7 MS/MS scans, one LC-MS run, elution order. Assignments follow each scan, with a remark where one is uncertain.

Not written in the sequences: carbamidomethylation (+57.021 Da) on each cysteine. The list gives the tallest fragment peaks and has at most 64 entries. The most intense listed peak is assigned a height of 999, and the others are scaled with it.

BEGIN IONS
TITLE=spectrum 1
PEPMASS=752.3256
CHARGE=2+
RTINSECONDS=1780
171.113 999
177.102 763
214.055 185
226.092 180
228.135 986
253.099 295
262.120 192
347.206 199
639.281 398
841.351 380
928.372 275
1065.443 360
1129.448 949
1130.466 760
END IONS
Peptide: AVGFGGSSSDSGNSM[Oxidation]K
Probability: 0.90
Modified residues: oxidation on M15
Matched intensity: 60%
Stretches of unproven order: A1-V2, G5-S7, S8-D10, S11-K16
Peak identities:
- b2, 171.11
- b3, 228.14
- y12, 1129.45
- y6, 639.28
- y12-64, 1065.44
- y9, 928.37
- int. GFG, 262.12

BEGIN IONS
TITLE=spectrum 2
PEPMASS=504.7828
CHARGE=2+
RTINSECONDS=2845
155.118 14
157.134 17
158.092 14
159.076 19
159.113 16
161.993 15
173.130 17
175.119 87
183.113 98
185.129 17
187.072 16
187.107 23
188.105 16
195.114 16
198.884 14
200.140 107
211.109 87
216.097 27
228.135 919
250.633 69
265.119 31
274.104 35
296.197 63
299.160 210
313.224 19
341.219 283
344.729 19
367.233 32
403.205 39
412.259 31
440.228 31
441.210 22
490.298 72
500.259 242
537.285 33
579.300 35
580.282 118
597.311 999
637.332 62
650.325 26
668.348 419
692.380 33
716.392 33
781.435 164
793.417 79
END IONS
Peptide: LNIAPPGGGGR
Probability: 0.99
Modified residues: none
Matched intensity: 81%
Stretches of unproven order: L1-N2
Peak identities:
- y7, 597.31
- b2, 228.14
- y8, 668.35
- b3, 341.22
- y6, 500.26
- y7^2, 299.16
- y9, 781.44
- y7-17, 580.28
- a2, 200.14
- y1, 175.12
- b2-17, 211.11
- y6^2, 250.63
- y5, 403.21
- b4, 412.26
- a3, 313.22
- int. IA, 185.13
- int. IA-28, 157.13
- int. PP, 195.11
- y1-17, 158.09

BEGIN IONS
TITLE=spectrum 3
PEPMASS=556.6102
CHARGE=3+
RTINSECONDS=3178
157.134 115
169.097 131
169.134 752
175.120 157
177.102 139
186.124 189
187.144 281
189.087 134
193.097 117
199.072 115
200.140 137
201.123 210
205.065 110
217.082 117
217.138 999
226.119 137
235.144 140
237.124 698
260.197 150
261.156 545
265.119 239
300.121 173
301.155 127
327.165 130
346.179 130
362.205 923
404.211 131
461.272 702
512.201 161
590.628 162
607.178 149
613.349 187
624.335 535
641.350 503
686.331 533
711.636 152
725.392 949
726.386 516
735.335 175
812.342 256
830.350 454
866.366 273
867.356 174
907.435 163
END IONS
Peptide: GKDPSDETITYVTNK
Probability: 0.99
Modified residues: none
Matched intensity: 38%
Stretches of unproven order: G1-K2, P4-T8, N14-K15
Peak identities:
- y6, 725.39
- y3, 362.21
- y4, 461.27
- y2, 261.16
- y5, 624.34
- b8, 830.35
- b8-18, 812.34
- b2, 186.12
- int. DPS, 300.12
- b2-17, 169.10
- b3, 301.16

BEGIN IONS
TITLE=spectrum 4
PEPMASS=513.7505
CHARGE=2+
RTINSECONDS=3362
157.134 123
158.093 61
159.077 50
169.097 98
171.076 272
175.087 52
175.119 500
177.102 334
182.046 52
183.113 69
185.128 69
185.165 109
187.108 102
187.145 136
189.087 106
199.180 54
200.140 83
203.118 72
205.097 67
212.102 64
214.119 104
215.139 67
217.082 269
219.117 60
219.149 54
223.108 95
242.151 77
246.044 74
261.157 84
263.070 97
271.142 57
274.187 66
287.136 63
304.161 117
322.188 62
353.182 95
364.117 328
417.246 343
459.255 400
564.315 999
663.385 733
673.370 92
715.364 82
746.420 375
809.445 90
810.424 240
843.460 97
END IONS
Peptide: TDM[Oxidation]VFLER
Probability: 0.99
Modified residues: oxidation on M3
Matched intensity: 55%
Stretches of unproven order: T1-D2
Peak identities:
- y4, 564.32
- y5, 663.39
- y1, 175.12
- y6-64, 746.42
- y3, 417.25
- b3, 364.12
- b2, 217.08
- y6, 810.42
- y2, 304.16
- a2, 189.09
- int. DM[Oxidation], 263.07
- y2-17, 287.14
- y1-17, 158.09

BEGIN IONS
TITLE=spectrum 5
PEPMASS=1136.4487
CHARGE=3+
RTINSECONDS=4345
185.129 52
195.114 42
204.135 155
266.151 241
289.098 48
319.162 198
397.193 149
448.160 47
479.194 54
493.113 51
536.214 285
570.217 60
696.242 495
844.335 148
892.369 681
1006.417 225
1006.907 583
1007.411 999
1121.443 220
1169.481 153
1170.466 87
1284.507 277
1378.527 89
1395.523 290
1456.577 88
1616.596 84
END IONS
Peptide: IATDMM[Oxidation]EGNCQQPPAMCTADYNPVCGCDGK
Probability: 0.45
Runners-up: IATDM[Oxidation]MEGNCQQPPAMCTADYNPVCGCDGK (confidence 0.45)
The fragments leave the site open.
Peak identities (top candidate):
- y18^2 13C, 1007.41
- y8, 892.37
- y18^2, 1006.91
- y6, 696.24
- b12, 1395.52
- y5, 536.21
- y11, 1284.51
- int. PPA, 266.15
- y9, 1006.42
- y3, 319.16
- y2, 204.14
- y10, 1169.48
- int. PPAM, 397.19
- b12-17, 1378.53
- y13, 1456.58
- y14, 1616.60
- y4, 479.19
- b2, 185.13
- int. CQ, 289.10
- int. PP, 195.11

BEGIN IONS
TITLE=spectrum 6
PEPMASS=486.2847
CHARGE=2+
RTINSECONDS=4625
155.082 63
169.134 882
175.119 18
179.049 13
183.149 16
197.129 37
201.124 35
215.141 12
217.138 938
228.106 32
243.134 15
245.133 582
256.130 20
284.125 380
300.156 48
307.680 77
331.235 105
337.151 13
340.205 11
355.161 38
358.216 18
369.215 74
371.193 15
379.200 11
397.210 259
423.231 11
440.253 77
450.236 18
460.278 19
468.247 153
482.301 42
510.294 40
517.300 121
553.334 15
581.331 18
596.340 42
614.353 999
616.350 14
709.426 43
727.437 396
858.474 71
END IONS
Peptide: LMLPGELAK
Probability: 0.99
Modified residues: none
Matched intensity: 76%
Stretches of unproven order: L7-K9
Peak identities:
- y6, 614.35
- a2, 217.14
- b2, 245.13
- y7, 727.44
- int. PGE, 284.13
- int. LPGE, 397.21
- int. PGELA, 468.25
- y5, 517.30
- y3, 331.24
- y6^2, 307.68
- y8, 858.47
- int. PG, 155.08
- int. GEL, 300.16
- y7-18, 709.43
- y6-18, 596.34
- y2-17, 201.12
- y4, 460.28
- b3, 358.22
- int. GELA, 371.19
- int. EL, 243.13
- int. EL-28, 215.14
- b3-18, 340.21

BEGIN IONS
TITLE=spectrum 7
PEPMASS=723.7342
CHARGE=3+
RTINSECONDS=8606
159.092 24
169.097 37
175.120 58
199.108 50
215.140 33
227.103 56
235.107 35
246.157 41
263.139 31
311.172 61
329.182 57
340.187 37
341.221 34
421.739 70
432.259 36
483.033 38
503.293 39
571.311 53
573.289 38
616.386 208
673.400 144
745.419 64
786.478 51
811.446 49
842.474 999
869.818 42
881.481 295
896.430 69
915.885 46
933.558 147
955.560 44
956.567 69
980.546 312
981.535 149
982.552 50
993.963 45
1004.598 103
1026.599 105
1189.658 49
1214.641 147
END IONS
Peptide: KEVVDPAAAVYAIPELASLGR
Probability: 0.99
Modified residues: none
Matched intensity: 71%
Stretches of unproven order: K1-D5, P6-A9, S18-G20
Peak identities:
- y8, 842.47
- b10, 980.55
- b9, 881.48
- y6, 616.39
- b12, 1214.64
- y10, 1026.60
- y8^2, 421.74
- y7, 745.42
- int. PAAA, 311.17
- y1, 175.12
- int. ASLG, 329.18
- int. PE, 227.10
- b5, 571.31
- int. PE-28, 199.11
- y11, 1189.66
- y9, 955.56
- y5, 503.29
- int. PA, 169.10
- b3-17, 340.19
- y4, 432.26
- int. YA, 235.11
- int. VY, 263.14

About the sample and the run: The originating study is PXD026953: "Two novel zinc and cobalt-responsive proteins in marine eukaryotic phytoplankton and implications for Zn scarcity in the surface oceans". Sample conditions: organism: Thalassiosira pseudonana; strain: CCMP1335; material: whole cells; treatment: cobalt added (no zinc); time: log phase; medium: EDTA-buffered trace metal seawater medium. Cleaved with trypsin. The measurements were made on Q Exactive.